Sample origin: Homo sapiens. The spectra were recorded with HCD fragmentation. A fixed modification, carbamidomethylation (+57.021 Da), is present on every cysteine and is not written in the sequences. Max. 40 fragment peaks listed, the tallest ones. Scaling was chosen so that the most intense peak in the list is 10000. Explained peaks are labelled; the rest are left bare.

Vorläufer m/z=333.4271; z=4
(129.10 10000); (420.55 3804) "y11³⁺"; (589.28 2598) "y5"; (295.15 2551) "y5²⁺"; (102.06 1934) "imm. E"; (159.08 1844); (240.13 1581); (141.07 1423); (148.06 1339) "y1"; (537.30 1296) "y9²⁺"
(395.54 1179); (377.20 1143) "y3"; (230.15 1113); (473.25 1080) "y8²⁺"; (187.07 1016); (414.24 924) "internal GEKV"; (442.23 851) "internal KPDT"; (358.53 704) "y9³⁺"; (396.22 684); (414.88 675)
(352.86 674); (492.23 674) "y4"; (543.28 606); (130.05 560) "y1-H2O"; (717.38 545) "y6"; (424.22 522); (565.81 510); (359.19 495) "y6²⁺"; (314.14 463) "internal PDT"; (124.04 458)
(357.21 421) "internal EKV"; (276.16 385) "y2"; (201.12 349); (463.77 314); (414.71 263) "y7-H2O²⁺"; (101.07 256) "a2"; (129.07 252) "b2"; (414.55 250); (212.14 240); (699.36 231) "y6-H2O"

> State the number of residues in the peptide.
The peptide has 12 residues.

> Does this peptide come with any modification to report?
No modification to report.

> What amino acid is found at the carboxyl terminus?
E, that is, glutamate.

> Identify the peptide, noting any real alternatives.
AGEKVEKPDTKE (prob. 99%)

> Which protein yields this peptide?
Large ribosomal subunit protein eL6 (RPL6, Q02878), residues 2 to 13.